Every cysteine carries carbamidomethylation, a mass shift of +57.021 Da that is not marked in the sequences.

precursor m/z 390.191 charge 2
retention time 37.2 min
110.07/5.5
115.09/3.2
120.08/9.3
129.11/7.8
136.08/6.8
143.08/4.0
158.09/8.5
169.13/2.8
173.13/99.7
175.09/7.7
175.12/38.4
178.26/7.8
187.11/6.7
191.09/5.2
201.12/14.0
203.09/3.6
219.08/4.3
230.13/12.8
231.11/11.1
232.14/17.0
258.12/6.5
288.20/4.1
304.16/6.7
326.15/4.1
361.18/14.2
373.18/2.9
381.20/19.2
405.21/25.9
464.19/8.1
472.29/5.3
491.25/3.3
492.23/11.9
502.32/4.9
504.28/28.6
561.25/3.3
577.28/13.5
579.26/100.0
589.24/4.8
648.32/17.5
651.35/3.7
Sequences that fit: {"SLSMEGR": 0.99}
Molecular formula: C30H54N10O12S; Monoisotopic mass: 778.3643 Da; Bond coverage: 5 of 6; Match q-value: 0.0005; Measured neutral mass: 778.367 Da; Residues whose order the peaks leave open: S1-L2
Labelled peaks: 579.26 = y5, 173.13 = a2, 175.12 = y1, 232.14 = y2, 361.18 = y3, 201.12 = b2, 492.23 = y4, 158.09 = y1-NH3, 191.09 = internal-SM-CO, 219.08 = internal-SM, 561.25 = y5-H2O

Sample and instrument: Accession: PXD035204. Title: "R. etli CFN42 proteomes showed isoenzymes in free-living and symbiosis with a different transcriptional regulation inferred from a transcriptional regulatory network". The sample was taken from Rhizobium etli CFN 42. Conditions of this sample: strain: CFN42; material: bacteroids from root nodules; setting: symbiosis with Phaseolus vulgaris; time: 18 days post-inoculation. Digestion of the proteins employed trypsin. MS/MS on LTQ, fragmentation by HCD.